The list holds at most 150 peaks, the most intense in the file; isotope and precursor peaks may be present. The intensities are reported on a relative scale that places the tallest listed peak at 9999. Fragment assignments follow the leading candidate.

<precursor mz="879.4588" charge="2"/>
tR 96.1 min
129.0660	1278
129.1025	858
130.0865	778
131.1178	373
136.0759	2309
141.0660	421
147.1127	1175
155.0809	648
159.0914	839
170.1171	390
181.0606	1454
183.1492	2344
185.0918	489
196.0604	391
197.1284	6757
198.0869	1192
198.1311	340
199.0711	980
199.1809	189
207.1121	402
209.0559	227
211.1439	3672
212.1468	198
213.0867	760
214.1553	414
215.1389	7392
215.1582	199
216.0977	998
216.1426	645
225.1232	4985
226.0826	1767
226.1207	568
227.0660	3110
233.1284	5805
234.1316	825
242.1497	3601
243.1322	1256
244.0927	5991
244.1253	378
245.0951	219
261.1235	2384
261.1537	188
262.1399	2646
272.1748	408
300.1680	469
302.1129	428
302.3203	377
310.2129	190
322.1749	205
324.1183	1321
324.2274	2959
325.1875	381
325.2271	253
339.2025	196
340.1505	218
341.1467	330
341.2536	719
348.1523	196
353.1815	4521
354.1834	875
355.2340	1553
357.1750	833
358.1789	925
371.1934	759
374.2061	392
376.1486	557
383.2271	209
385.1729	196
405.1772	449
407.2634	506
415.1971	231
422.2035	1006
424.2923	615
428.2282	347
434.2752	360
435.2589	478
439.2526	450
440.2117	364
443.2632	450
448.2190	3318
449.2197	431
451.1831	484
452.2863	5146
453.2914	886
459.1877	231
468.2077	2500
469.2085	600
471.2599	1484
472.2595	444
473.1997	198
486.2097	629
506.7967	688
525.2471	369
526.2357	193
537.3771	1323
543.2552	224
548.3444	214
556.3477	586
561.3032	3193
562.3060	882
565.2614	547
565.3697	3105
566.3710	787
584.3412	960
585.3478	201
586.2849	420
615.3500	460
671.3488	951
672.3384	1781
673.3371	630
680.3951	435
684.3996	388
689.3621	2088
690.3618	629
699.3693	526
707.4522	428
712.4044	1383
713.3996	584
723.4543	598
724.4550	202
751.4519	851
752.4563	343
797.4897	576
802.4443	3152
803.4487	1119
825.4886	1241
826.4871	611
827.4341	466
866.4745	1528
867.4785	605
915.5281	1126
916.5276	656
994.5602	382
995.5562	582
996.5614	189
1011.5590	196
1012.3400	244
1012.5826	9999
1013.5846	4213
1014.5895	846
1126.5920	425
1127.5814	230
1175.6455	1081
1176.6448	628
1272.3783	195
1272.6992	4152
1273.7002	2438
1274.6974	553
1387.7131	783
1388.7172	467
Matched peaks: {"147.1127": "y1 +K", "262.1399": "y2 +D", "448.2190": "y3 +W", "561.3032": "y4 +L", "689.3621": "y5 +Q", "802.4443": "y6 +L", "915.5281": "y7 +L", "1012.5826": "y8 +P", "506.7967": "y8++", "1175.6455": "y9 +Y", "1272.6992": "y10 +P", "1387.7131": "y11 +D", "243.1322": "b2 +EL", "371.1934": "b3 +Q", "129.1025": "y1-H2O", "130.0865": "y1-NH3", "671.3488": "y5-H2O", "672.3384": "y5-NH3", "995.5562": "y8-NH3", "225.1232": "b2-H2O", "353.1815": "b3-H2O", "468.2077": "b4-H2O", "565.2614": "b5-H2O", "215.1389": "a2", "183.1492": "internal PL-CO", "185.0918": "internal DP-CO", "211.1439": "internal PL", "213.0867": "internal DP", "214.1553": "internal LQ-CO", "216.0977": "internal QD-CO", "233.1284": "internal PY-CO", "242.1497": "internal LQ", "244.0927": "internal QD", "261.1235": "internal PY", "272.1748": "internal LW-CO", "300.1680": "internal LW", "302.1129": "internal WD", "324.2274": "internal PLL", "341.1467": "internal QDP", "355.2340": "internal LLQ", "357.1750": "internal LQD", "358.1789": "internal PYP", "374.2061": "internal YPL", "376.1486": "internal DPY", "415.1971": "internal LWD", "428.2282": "internal QLW", "452.2863": "internal PLLQ", "471.2599": "internal PYPL", "473.1997": "internal DPYP", "543.2552": "internal QLWD", "565.3697": "internal PLLQL", "584.3412": "internal PYPLL", "712.4044": "internal PYPLLQ", "751.4519": "internal PLLQLW", "136.0759": "imm Y", "159.0914": "imm W", "212.1468": "internal PL isotope", "216.1426": "a2 isotope", "234.1316": "internal PY-CO isotope", "245.0951": "internal QD isotope", "354.1834": "b3-H2O isotope", "449.2197": "y3 isotope", "453.2914": "internal PLLQ isotope", "469.2085": "b4-H2O isotope", "472.2595": "internal PYPL isotope", "562.3060": "y4 isotope", "566.3710": "internal PLLQL isotope", "585.3478": "internal PYPLL isotope", "673.3371": "y5-NH3 isotope", "690.3618": "y5 isotope", "752.4563": "internal PLLQLW isotope", "803.4487": "y6 isotope", "916.5276": "y7 isotope", "996.5614": "y8-NH3 isotope", "1013.5846": "y8 isotope", "1014.5895": "y8 2nd isotope", "1176.6448": "y9 isotope", "1273.7002": "y10 isotope", "1274.6974": "y10 2nd isotope", "1388.7172": "y11 isotope"}
Likeliest peptide: ELQDPYPLLQLWDK
Conf.: 0.99
Lower-ranked matches: n/a
Modified residues: none
Calculated mass: 1756.9036 Da
Precursor mass error: -0.3 ppm
Protein: TRPM8 channel-associated factor 3 (Tcaf3, Q6QR59)
Species: Mus musculus
Residues the ladder does not order: E1-L2

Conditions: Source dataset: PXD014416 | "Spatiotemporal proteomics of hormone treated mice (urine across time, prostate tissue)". The sample was obtained from Mus musculus. Proteins were proteolysed with trypsin. The instrument was Q Exactive, and the fragmentation method was HCD.